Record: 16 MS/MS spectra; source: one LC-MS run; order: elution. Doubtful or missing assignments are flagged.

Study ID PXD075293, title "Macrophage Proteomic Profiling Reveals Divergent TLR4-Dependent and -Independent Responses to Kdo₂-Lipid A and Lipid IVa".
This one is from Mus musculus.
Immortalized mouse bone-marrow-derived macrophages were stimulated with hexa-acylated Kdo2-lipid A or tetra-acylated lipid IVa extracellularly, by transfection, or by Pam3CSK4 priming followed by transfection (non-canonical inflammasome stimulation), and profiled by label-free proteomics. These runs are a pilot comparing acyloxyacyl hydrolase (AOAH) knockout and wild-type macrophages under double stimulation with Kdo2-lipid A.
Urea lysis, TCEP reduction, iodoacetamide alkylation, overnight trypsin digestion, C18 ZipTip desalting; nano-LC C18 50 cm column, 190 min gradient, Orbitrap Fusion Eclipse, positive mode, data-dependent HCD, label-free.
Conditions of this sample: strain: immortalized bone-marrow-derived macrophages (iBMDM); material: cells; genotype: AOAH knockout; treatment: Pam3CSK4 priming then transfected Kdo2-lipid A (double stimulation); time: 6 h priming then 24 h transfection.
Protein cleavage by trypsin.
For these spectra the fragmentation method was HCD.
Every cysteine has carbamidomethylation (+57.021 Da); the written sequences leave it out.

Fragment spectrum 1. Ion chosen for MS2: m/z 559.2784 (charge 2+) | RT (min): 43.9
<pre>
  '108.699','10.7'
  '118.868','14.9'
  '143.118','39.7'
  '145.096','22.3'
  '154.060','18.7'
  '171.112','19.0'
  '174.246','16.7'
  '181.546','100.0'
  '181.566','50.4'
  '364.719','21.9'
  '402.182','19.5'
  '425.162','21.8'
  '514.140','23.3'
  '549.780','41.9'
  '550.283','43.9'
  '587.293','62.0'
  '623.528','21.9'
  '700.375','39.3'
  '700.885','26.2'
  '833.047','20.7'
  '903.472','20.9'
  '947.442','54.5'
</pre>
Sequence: no confident match

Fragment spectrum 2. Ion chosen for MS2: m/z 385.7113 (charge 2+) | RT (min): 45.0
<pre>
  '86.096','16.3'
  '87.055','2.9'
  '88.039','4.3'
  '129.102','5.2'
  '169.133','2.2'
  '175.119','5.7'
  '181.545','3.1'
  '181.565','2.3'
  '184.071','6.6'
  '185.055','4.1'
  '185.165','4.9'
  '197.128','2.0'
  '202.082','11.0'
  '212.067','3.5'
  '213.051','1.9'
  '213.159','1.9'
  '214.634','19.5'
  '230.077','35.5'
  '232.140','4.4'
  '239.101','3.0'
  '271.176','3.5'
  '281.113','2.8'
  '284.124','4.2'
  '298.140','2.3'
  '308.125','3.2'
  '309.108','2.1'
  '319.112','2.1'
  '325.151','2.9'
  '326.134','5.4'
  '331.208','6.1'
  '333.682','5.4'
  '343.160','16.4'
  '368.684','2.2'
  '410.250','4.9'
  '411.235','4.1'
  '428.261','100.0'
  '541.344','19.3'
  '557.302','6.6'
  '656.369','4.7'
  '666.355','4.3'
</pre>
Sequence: no reliable match

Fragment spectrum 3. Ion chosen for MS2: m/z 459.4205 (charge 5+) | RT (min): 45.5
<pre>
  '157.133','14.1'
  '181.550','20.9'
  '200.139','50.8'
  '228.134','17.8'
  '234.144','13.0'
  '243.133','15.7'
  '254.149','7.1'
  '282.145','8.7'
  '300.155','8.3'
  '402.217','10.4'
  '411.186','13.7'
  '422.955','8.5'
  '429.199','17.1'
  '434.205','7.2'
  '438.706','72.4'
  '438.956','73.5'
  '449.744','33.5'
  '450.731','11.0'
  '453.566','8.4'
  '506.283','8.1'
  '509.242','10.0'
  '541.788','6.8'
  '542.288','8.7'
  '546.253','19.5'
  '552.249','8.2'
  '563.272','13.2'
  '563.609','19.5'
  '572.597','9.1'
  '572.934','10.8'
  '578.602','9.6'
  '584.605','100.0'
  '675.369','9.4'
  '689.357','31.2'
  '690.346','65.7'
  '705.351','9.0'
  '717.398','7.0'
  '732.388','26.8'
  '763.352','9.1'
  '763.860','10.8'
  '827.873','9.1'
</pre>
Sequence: unknown

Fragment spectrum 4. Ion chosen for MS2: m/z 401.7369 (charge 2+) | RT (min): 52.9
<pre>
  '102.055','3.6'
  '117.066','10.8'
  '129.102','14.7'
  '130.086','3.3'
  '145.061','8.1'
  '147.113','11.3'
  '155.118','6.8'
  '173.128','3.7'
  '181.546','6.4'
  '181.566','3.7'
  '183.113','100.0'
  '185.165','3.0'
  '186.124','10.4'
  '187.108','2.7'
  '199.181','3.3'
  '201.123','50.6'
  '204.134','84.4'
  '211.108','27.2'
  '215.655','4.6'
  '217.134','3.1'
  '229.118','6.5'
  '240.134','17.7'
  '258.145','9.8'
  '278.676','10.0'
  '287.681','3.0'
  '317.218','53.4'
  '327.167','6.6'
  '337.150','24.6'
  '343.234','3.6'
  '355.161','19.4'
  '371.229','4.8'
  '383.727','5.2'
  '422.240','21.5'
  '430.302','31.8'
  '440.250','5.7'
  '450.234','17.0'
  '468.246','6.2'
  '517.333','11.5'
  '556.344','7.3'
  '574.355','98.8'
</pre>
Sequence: EVGSIIGK
Reliability: probable
Elemental formula: C35H63N9O12; Precursor error: -0.5 ppm
Explained peaks:
102.055 → a1
117.066 → internal GS-CO
129.102 → y1-H2O
130.086 → y1-NH3
145.061 → internal GS
147.113 → y1
186.124 → y2-H2O
187.108 → y2-NH3
201.123 → a2
204.134 → y2
211.108 → b2-H2O
215.655 → y4 2+
229.118 → b2
258.145 → a3
278.676 → y6-H2O 2+
287.681 → y6 2+
317.218 → y3
355.161 → b4-H2O
371.229 → internal GSII
430.302 → y4
468.246 → b5-H2O
517.333 → y5
556.344 → y6-H2O
574.355 → y6

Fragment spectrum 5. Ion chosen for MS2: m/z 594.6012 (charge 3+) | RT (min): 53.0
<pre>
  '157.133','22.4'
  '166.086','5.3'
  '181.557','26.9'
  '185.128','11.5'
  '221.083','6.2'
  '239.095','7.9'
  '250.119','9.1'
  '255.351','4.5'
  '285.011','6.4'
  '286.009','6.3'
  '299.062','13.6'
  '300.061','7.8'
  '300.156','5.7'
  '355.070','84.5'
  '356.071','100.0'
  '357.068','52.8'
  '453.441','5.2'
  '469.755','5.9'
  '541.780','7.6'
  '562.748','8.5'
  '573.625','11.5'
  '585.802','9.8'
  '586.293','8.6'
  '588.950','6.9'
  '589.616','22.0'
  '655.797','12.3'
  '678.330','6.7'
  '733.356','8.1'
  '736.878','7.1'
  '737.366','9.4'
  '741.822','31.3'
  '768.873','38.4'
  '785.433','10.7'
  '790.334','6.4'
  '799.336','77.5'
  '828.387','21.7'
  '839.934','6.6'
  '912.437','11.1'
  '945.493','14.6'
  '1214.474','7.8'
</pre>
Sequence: ALDGDFTEENRAQCR
Reliability: possible
Explained peaks:
157.133 → a2
185.128 → b2
300.156 → b3
655.797 → y10 2+
741.822 → y12 2+
790.334 → y13-H2O 2+
799.336 → y13 2+

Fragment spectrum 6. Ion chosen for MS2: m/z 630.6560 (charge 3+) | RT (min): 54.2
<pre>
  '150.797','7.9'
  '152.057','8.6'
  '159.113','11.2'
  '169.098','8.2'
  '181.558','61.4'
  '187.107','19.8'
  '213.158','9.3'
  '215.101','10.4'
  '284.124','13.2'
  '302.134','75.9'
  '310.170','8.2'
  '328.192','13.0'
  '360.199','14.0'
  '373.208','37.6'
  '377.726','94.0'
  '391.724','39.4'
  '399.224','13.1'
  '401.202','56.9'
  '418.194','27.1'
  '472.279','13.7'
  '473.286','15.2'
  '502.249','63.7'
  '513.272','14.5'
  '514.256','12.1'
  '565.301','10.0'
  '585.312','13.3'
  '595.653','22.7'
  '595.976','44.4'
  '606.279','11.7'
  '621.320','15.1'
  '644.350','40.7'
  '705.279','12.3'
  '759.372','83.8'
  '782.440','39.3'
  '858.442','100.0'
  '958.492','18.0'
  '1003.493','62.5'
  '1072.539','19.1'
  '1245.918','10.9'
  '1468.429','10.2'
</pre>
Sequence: not identified
Several fragments fit a peptide of similar m/z: VSDVVDGNIQGR [z=2] - b2 187.107, b3 302.134, y3 360.199, b4 401.202, y4 473.286, y6 644.350, y7 759.372, y8 858.442, y10 1072.539

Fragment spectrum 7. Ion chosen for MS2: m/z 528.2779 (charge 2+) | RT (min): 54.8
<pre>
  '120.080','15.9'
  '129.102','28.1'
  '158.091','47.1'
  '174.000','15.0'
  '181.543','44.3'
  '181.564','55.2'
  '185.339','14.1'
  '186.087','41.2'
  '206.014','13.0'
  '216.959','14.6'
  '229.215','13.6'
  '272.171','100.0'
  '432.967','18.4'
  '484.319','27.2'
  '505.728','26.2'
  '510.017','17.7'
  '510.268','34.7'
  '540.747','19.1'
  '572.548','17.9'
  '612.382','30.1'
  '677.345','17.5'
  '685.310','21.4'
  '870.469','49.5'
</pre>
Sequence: no reliable match

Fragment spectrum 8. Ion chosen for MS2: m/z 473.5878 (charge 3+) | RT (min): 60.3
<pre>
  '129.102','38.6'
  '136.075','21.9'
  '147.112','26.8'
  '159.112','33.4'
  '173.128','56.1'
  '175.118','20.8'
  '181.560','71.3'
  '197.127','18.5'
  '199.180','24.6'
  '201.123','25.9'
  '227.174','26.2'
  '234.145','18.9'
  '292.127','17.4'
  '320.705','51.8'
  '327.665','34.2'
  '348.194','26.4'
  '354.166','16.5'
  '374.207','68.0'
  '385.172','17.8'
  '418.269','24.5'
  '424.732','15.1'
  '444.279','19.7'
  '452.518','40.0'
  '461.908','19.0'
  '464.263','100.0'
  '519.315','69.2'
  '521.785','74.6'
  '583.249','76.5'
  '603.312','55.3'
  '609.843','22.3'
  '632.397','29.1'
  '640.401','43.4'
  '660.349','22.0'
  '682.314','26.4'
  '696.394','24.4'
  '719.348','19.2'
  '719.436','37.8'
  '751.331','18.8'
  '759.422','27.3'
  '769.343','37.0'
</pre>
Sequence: EAERDVSLTSLAK
Reliability: confident
Elemental formula: C59H103N17O23; Precursor error: +0.2 ppm
Explained peaks:
129.102 → y1-H2O
147.112 → y1
201.123 → y2-NH3
292.127 → b5-H2O 2+
385.172 → b7-H2O 2+
418.269 → y4
519.315 → y5
583.249 → b5-H2O
609.843 → y11 2+
632.397 → y6
682.314 → b6-H2O
719.436 → y7
769.343 → b7-H2O

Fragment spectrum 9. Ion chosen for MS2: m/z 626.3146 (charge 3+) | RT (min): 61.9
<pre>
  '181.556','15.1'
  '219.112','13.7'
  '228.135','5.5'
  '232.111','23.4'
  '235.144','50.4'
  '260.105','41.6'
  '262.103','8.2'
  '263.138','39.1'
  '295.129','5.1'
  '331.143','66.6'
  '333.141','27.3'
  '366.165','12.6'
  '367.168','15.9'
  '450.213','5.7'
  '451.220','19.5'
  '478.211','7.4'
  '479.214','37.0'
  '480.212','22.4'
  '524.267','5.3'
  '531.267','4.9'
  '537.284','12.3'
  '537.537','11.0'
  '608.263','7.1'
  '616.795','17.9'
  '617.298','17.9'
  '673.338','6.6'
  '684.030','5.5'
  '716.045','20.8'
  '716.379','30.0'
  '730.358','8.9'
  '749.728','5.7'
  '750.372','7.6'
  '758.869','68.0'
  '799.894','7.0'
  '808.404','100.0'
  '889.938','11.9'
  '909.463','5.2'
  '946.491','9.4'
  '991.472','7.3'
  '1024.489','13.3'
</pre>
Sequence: no peptide assigned

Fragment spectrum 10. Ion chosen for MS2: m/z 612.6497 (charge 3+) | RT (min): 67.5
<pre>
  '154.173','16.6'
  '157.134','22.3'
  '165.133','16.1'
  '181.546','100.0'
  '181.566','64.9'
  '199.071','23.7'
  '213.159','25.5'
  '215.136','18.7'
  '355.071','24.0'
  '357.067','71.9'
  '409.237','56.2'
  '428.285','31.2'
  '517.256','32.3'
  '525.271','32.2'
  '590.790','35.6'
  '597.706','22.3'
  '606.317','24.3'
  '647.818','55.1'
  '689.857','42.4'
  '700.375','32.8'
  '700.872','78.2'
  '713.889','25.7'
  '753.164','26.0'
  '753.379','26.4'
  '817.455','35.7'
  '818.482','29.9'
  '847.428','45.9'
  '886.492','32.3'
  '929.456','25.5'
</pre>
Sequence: no reliable match

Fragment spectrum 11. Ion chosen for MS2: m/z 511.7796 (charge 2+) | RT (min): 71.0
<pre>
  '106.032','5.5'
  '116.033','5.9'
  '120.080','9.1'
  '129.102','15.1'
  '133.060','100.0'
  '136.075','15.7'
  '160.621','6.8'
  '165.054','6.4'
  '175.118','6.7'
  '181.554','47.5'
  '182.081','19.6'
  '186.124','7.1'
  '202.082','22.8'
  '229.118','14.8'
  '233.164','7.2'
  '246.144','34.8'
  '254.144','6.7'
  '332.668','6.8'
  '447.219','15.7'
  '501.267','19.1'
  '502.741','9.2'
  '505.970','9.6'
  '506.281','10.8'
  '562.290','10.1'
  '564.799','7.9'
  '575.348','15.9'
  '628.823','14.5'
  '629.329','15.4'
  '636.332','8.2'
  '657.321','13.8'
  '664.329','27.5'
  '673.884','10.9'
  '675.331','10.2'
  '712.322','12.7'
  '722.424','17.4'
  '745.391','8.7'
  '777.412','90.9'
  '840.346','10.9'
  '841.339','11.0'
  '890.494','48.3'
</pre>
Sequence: no confident match

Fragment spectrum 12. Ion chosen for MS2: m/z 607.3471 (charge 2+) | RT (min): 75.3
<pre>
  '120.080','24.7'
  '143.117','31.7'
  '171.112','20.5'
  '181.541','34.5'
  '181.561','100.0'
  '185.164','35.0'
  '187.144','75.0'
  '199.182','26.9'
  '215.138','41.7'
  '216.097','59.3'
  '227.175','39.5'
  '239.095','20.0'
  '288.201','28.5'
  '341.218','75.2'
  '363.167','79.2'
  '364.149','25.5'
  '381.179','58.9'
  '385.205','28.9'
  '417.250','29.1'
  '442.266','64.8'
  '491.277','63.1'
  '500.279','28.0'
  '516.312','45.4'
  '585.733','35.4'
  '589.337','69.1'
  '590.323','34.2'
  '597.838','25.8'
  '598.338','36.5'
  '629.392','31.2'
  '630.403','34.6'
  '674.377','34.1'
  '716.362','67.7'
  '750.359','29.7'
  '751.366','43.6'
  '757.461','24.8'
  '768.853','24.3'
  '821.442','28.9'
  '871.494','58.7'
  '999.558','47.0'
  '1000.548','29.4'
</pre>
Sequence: TLQNQLVELR
Reliability: probable
Elemental formula: C52H92N16O17; Precursor error: -2.5 ppm
Explained peaks:
187.144 → a2
215.138 → b2
288.201 → y2
341.218 → internal QLV
417.250 → y3
491.277 → y8-H2O 2+
500.279 → y8 2+
516.312 → y4
598.338 → parent-H2O 2+
629.392 → y5
757.461 → y6
871.494 → y7
999.558 → y8

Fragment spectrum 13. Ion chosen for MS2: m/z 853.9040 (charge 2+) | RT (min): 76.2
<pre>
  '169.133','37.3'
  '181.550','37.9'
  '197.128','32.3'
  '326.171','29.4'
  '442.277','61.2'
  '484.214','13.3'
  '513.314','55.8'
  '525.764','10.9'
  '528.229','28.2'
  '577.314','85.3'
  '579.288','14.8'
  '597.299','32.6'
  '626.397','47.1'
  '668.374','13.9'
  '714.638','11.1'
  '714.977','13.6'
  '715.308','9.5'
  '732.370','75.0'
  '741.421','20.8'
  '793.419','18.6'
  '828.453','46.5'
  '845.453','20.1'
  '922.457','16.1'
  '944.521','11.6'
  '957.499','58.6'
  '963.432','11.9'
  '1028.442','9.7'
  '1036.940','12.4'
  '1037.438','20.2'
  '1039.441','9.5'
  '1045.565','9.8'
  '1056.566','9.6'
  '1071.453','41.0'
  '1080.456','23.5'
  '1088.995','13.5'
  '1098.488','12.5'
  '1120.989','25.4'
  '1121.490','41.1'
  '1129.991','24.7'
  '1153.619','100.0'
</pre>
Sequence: none found
Several fragments fit a peptide of similar m/z: SGTHTLPVEQGDM(ox)QGHFSM(ox)SVPVESDIAPVAR [z=4] - y4 442.277, b5 484.214, y5 513.314, b6 597.299, y6 626.397, y7 741.421, b8 793.419, y8 828.453, b9 922.457, y9 957.499, y10 1056.566, y11 1153.619

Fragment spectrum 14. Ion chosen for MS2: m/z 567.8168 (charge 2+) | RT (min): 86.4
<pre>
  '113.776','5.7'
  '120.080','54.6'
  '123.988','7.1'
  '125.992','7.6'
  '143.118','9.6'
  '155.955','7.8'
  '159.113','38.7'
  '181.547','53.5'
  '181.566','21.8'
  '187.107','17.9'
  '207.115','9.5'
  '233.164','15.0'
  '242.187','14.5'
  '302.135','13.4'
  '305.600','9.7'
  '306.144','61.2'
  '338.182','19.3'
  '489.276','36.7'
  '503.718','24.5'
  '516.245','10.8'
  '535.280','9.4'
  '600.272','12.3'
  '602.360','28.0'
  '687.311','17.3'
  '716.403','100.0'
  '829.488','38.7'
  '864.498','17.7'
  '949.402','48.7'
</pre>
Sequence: AFSLNSNLIR
Reliability: likely
Explained peaks:
120.080 → imm. F
306.144 → b3
516.245 → b5-NH3
602.360 → y5
716.403 → y6
829.488 → y7

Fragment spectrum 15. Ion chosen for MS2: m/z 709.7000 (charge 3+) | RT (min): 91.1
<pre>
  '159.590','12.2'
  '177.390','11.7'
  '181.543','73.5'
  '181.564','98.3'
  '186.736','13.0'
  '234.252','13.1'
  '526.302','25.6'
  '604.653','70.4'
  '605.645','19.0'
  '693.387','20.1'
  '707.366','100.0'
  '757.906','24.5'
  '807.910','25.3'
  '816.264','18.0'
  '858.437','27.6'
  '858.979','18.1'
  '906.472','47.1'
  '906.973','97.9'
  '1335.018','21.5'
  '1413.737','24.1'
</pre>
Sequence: no reliable match

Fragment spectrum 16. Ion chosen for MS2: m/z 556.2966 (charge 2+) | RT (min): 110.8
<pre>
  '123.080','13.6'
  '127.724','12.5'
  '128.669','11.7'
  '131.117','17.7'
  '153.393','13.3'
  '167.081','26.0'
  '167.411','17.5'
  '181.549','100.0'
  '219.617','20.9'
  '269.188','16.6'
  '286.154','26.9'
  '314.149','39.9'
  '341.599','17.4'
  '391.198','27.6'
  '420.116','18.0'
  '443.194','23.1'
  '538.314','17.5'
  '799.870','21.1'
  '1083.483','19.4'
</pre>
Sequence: no confident match